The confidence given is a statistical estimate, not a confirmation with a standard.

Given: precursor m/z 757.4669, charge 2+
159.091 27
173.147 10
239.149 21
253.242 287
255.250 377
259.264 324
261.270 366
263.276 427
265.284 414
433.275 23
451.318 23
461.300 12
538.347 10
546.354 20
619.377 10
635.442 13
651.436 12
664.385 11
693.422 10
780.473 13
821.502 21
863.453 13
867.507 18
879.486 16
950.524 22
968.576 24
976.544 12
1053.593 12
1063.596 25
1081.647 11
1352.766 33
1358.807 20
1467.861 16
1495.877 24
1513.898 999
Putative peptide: [TMTpro]-QIFGEAIK[TMTpro]
Estimated confidence: 0.90
Calculated mass: 1512.9161 Da; Source protein: Cathepsin D (Ctsd, G3I4W7); Protein positions: 173-180; Protein's organism: Cricetulus griseus; Measured neutral mass: 1512.919 Da; Residues whose order the peaks leave open: G4-E5
What each peak is: 433.275: b1+, 451.318: y1+, 546.354: b2+, 635.442: y3+, 693.422: b3+, 821.502: y5+, 879.486: b5+, 950.524: b6+, 968.576: y6+, 1063.596: b7+, 1081.647: y7+

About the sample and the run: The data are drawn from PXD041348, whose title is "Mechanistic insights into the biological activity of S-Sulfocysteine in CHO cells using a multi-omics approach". The sample under study is from Cricetulus griseus. The enzyme used for digestion was trypsin. Data acquired on timsTOF Pro.